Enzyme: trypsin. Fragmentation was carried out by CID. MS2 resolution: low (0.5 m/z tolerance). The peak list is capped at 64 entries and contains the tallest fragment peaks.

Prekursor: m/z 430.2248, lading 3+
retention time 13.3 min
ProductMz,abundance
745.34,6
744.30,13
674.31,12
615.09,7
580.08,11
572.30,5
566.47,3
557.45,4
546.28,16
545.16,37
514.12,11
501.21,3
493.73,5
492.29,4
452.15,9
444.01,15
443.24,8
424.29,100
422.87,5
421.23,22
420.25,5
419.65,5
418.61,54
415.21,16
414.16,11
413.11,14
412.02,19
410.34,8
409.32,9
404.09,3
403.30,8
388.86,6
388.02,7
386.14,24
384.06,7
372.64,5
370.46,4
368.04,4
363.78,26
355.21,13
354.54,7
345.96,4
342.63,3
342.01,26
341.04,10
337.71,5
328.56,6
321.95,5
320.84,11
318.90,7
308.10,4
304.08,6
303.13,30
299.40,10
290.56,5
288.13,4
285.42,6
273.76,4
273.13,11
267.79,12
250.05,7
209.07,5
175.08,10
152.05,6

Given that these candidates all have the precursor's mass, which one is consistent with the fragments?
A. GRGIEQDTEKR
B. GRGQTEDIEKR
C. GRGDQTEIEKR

C (GRGDQTEIEKR). Counting the matched b and y ions gives 8 for A, 9 for B and 17 for C.

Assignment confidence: confident
Assigned peaks:
175.08  y1
273.13  y4++
303.13  y2
308.10  b6++
337.71  y5++
363.78  b7-H2O++
372.64  b7++
386.14  b4
415.21  y3-NH3
424.29  p-H2O+++
443.24  y7-H2O++
452.15  y7++
493.73  b9++
514.12  b5
545.16  y4
546.28  y4 isotope
674.31  y5
744.30  b7
745.34  b7 isotope